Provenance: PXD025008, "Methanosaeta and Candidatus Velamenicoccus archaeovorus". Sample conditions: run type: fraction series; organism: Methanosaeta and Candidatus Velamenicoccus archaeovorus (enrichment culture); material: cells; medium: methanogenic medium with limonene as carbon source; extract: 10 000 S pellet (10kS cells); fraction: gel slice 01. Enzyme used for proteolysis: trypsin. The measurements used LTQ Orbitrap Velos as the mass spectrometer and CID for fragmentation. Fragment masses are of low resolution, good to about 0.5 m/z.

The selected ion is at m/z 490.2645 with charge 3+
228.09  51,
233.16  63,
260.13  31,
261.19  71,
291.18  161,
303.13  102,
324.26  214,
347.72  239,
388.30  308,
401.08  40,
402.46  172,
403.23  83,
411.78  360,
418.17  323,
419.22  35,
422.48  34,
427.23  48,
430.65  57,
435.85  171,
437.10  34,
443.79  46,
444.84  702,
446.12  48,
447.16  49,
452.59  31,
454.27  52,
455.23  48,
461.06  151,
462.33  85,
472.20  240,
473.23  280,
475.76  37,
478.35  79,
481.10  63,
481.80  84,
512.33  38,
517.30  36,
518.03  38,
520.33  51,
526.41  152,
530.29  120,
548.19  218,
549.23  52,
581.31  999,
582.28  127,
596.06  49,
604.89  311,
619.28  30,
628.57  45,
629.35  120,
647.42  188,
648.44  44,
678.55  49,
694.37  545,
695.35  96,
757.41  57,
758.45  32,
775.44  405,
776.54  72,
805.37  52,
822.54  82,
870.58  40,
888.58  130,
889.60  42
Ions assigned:
ion	m/z
y4	581.31
b8^2	444.84
y5	694.37
b7	775.44
y6^2	411.78
y3	418.17
y10^2	604.89
b7^2	388.30
y5^2	347.72
b5	548.19
b6^2	324.26
b6	647.42
b8-H2O^2	435.85
y4^2	291.18
b9^2	526.41
y7^2	461.06
b8	888.58
y4 13C	582.28
b6-H2O	629.35
b5-H2O	530.29
y2	303.13
y5 13C	695.35
y6	822.54
b7 13C	776.54
b2	261.19
a2	233.16
b7-H2O	757.41
b5 13C	549.23
a5	520.33
y11^2	678.55
b6 13C	648.44
b8 13C	889.60
y3 13C	419.22
Possible identities:
1) IFSSIVQLYDQR (very strong, 99%)
PTMs: none; Molecular formula: C67H105N17O20; Calculated monoisotopic mass: 1467.7722 Da; Precursor mass error: -0.3 ppm; Share of listed intensity explained: 77%; Cleavages seen: 8 of 11; Neutral mass: 1467.772 Da; Order not shown by the fragments: S3-I5, Q11-R12